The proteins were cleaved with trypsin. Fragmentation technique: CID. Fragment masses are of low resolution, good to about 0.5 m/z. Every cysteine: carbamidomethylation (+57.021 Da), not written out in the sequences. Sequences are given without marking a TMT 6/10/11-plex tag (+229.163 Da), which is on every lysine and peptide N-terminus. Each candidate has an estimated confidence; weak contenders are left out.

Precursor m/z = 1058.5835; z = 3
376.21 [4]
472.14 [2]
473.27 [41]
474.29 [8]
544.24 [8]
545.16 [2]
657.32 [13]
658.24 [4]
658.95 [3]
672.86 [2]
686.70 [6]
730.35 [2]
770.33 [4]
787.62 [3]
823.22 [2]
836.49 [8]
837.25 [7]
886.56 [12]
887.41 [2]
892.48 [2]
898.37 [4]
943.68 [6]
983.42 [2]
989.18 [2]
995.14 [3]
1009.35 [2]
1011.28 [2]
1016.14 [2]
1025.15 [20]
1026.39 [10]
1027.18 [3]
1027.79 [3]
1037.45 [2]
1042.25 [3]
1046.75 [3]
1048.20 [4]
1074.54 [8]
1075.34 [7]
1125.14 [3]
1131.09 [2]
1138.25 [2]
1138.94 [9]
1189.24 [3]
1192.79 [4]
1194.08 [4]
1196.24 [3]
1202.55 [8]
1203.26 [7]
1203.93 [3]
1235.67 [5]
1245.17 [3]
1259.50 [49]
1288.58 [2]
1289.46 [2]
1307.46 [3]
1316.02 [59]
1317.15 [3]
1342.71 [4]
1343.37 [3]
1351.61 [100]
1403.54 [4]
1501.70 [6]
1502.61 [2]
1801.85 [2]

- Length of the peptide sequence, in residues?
  A total of 25 residues.

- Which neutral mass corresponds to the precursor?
  The calculation (m/z − 1.00728) × 3 returns 3172.729 Da.

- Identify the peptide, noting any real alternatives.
  DTFAATASQLHSNVVNYVQQILAPK - near certain, 99%

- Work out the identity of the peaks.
  376.21 (y_1), 473.27 (y_2), 474.29 (y_2 isotope), 544.24 (y_3), 545.16 (y_3 isotope), 657.32 (y_4), 658.24 (y_4 isotope), 686.70 (b_11^2), 730.35 (b_12^2), 770.33 (y_5), 836.49 (b_6), 886.56 (b_15^2), 898.37 (y_6), 1025.15 (b_17^2), 1074.54 (b_18^2), 1138.94 (b_19^2), 1202.55 (b_20^2), 1235.67 (b_10), 1259.50 (b_21^2), 1288.58 (y_9), 1316.02 (b_22^2), 1351.61 (b_23^2), 1501.70 (y_11), 1502.61 (y_11 isotope), 1801.85 (y_14)

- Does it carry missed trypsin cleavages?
  There are none.

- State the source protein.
  Aminopeptidase B (Rnpep, Q8VCT3), residues 624 to 648.

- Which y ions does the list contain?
  y1, y2, y3, y4, y5, y6, y9, y11 and y14.